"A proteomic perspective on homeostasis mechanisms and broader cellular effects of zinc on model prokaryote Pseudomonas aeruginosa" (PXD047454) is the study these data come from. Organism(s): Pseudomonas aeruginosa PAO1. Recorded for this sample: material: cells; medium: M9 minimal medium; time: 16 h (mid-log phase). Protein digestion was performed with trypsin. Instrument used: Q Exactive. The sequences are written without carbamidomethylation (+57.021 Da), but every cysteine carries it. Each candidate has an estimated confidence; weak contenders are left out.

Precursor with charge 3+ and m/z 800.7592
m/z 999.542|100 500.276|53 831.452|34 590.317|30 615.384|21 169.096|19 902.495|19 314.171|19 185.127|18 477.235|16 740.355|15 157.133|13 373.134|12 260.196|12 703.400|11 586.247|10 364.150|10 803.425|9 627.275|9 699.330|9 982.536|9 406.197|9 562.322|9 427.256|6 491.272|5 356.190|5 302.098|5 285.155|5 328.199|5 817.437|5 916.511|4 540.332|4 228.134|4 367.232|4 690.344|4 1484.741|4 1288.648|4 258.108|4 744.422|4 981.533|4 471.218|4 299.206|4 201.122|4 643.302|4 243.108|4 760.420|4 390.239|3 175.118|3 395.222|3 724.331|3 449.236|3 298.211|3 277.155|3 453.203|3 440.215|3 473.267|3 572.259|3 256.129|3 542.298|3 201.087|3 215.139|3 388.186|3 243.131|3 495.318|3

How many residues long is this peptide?
Residues: 24.

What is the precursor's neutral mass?
Neutral mass = 3 × (m/z − 1.00728) = 2399.256 Da.

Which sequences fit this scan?
LAEYLIGGVAADDLPASEGANILK
Probability: 0.99

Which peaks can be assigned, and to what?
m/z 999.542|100 [y(10)] 500.276|53 [y(10)^2] 831.452|34 [y(8)] 590.317|30 [b(5)] 615.384|21 [y(6)] 169.096|19 [int. PA] 902.495|19 [y(9)] 314.171|19 [b(3)] 185.127|18 [b(2)] 477.235|16 [b(4)] 740.355|15 [unassigned] 157.133|13 [a(2)] 373.134|12 [int. AADD] 260.196|12 [y(2)] 703.400|11 [b(6)] 586.247|10 [unassigned] 364.150|10 [int. AEY] 803.425|9 [unassigned] 627.275|9 [unassigned] 699.330|9 [unassigned] 982.536|9 [unassigned] 406.197|9 [int. EYL] 562.322|9 [a(5)] 427.256|6 [unassigned] 491.272|5 [y(10)-H2O^2] 356.190|5 [int. GANI] 302.098|5 [int. ADD] 285.155|5 [int. GGVA] 328.199|5 [unassigned] 817.437|5 [b(8)] 916.511|4 [b(9)] 540.332|4 [unassigned] 228.134|4 [int. NI] 367.232|4 [unassigned] 690.344|4 [unassigned] 1484.741|4 [y(15)] 1288.648|4 [b(13)] 258.108|4 [int. AAD] 744.422|4 [y(7)] 981.533|4 [y(10)-H2O] 471.218|4 [unassigned] 299.206|4 [unassigned] 201.122|4 [unassigned] 643.302|4 [unassigned] 243.108|4 [int. GAN] 760.420|4 [b(7)] 390.239|3 [int. YLI] 175.118|3 [unassigned] 395.222|3 [unassigned] 724.331|3 [unassigned] 449.236|3 [a(4)] 298.211|3 [unassigned] 277.155|3 [int. YL] 453.203|3 [unassigned] 440.215|3 [unassigned] 473.267|3 [unassigned] 572.259|3 [unassigned] 256.129|3 [int. PAS] 542.298|3 [unassigned] 201.087|3 [int. AE] 215.139|3 [unassigned] 388.186|3 [int. EYL-H2O] 243.131|3 [unassigned] 495.318|3 [unassigned]

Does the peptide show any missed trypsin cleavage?
No.